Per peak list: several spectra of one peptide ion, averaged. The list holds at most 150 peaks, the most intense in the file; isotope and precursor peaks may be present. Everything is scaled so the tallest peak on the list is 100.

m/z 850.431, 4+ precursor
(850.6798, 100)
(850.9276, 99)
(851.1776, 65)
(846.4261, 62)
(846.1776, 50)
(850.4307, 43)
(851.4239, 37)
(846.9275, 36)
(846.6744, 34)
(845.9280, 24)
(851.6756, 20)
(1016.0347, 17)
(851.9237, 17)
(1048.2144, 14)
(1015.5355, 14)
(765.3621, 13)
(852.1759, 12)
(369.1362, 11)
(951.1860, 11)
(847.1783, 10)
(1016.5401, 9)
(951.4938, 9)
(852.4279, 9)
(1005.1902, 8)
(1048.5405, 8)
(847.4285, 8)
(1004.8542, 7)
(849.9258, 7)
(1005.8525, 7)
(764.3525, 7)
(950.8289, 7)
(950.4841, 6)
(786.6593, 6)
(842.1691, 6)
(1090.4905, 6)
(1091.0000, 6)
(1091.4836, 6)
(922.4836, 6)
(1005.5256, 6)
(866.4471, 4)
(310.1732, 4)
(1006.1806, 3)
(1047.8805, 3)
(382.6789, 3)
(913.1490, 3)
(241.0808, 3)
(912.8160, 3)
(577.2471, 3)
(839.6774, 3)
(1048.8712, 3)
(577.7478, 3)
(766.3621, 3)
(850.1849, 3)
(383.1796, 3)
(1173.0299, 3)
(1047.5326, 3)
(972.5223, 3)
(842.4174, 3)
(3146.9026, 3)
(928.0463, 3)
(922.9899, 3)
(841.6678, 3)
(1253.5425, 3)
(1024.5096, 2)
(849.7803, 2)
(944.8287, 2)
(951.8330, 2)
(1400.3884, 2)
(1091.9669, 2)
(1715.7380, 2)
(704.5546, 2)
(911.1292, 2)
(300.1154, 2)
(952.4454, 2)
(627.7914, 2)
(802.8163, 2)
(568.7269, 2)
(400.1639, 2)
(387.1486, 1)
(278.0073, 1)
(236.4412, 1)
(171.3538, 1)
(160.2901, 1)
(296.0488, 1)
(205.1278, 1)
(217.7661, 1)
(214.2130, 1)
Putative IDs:
- EEQYNSTYRVVSVLTVLHQDWLNGKEYK | good, 90%
Formula: C153H232N40O48
Calculated monoisotopic mass: 3397.6943 Da
Cleavages seen: 6 of 27
Stretches of unproven order: N5-V11, S12-V13, L14-E26, Y27-K28
Matched peaks: 241.0808 b2-18, 310.1732 y2, 369.1362 b3-18, 387.1486 b3, 577.2471 b9-18^2+, 577.7478 b9-18^2+ iso1, 845.9280 precursor-18^4+, 846.1776 precursor-17^4+, 846.4261 precursor-17^4+ iso1, 846.6744 precursor-17^4+ iso2, 846.9275 precursor-17^4+ iso3, 850.4307 precursor^4+, 850.6798 precursor^4+ iso1, 850.9276 precursor^4+ iso2, 851.1776 precursor^4+ iso3, 922.4836 y15^2+, 922.9899 y15^2+ iso1, 950.4841 y24^3+, 950.8289 y24^3+ iso1, 1004.8542 y25^3+, 1005.1902 y25^3+ iso1, 1005.5256 y25^3+ iso2, 1005.8525 y25^3+ iso3, 1015.5355 y17^2+, 1016.0347 y17^2+ iso1, 1016.5401 y17^2+ iso2, 1047.5326 y26^3+, 1047.8805 y26^3+ iso1, 1253.5425 b10-17

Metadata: The technique used to fragment the peptides was HCD.